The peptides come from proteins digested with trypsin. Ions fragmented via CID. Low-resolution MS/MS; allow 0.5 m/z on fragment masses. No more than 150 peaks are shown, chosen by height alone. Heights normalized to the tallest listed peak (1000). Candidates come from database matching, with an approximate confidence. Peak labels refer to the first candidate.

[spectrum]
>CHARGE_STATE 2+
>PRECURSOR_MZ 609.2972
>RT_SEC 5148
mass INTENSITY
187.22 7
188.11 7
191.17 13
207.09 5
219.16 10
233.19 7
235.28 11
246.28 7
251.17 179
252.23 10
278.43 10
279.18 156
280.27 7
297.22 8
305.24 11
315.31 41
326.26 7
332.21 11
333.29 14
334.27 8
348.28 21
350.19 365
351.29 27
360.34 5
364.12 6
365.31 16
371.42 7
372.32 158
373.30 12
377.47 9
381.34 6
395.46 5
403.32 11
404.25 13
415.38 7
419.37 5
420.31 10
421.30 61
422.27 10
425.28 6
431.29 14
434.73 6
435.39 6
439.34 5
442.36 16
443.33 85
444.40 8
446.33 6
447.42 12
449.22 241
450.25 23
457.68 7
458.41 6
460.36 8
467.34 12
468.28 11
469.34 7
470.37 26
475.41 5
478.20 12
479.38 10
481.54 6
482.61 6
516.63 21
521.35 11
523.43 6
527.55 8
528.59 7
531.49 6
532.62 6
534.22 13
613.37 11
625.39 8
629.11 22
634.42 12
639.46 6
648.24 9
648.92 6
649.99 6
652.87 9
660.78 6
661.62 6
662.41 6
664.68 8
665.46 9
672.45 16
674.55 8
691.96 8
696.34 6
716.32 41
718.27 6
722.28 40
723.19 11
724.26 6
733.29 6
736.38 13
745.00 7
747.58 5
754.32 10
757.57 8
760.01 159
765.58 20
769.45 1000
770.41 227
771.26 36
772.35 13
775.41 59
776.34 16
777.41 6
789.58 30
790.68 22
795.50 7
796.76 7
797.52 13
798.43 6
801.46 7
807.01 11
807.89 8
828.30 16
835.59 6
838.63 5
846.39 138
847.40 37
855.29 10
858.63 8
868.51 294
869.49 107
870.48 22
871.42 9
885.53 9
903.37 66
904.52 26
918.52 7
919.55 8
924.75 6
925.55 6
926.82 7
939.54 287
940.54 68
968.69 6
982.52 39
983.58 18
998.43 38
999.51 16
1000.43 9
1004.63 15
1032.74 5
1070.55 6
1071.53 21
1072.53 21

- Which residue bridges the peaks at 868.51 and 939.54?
  The separation is 71.03, consistent with alanine (A) at residue mass 71.04.

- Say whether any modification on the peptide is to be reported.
  None to report.

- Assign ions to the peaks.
  - y7, 769.45
- b3, 350.19
- y8, 868.51
- y9, 939.54
- b4, 449.22
- y7 isotope, 770.41
- a2, 251.17
- y4, 372.32
- b2, 279.18
- b7, 846.39
- y8 isotope, 869.49
- y5, 443.33
- y9 isotope, 940.54
- b8, 903.37
- a4, 421.30
- b6, 775.41
- y3, 315.31
- b9-H2O, 982.52
- b7 isotope, 847.40
- b3 isotope, 351.29
- b8 isotope, 904.52
- y9 2+, 470.37
- b4 isotope, 450.25
- b10, 1071.53
- b9-H2O isotope, 983.58
- b6 isotope, 776.34
- y4 isotope, 373.30
- y5 isotope, 444.40

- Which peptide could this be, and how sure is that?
  DYAVYYAGPAK
Match confidence: firm, 99%
Other candidates: none